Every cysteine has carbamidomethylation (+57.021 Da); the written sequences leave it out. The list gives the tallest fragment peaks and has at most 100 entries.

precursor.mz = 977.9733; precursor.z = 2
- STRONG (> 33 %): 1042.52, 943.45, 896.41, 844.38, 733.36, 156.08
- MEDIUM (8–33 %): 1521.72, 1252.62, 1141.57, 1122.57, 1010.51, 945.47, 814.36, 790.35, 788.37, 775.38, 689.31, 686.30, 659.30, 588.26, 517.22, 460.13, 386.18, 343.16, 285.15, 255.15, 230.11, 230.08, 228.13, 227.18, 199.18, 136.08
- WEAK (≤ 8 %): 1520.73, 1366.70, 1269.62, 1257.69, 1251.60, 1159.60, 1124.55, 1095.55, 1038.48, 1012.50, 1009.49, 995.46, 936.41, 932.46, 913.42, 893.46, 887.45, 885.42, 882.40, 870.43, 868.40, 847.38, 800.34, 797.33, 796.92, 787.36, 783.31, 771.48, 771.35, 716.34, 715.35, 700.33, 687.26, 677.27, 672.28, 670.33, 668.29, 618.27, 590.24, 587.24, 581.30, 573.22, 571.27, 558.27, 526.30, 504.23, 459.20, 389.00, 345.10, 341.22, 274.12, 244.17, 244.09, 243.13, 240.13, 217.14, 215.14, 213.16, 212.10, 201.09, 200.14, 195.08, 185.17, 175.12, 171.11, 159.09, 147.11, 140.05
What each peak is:
156.08 y1 +H
255.15 y2 +V
386.18 y3 +M
517.22 y4 +M
588.26 y5 +A
659.30 y6 +A
787.36 y7 +Q
844.38 y8 +G
943.45 y9 +V
1042.52 y10 +V
1141.57 y11 +V
227.18 b2 +LL
341.22 b3 +N
571.27 b5 +DD
686.30 b6 +D
814.36 b7 +Q
913.42 b8 +V
1012.50 b9 +V
1124.55 y11-NH3
1252.62 y12-NH3
668.29 b6-H2O
797.33 b7-NH3
896.41 b8-NH3
995.46 b9-NH3
199.18 a2
885.42 a8
200.14 int(LN-CO)
228.13 int(LN)
230.08 int(ND)
244.09 int(DQ)
274.12 int(AAM)
285.15 int(VGQ)
343.16 int(LND)
345.10 int(NDD)
460.13 int(NDDD)
Best match: LLNDDDQVVVGQAAMMVH
ID confidence: very high
Other candidates: none in contention
Modified residues: none | Formula: C82H135N23O28S2 | Intensity explained: 58% | Bond coverage: 15 of 17 | Taxon: Nematostella vectensis | Specificity: one end was not made by the enzyme | Order not fixed by the main ion series: none

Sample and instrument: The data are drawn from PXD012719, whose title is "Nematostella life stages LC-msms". The sample under study is from Nematostella vectensis. The proteins were cleaved with trypsin. Measurements were performed with Q Exactive as the instrument. These are deconvoluted peaks, so an ion of higher charge, the precursor included, can appear at its 1+ m/z.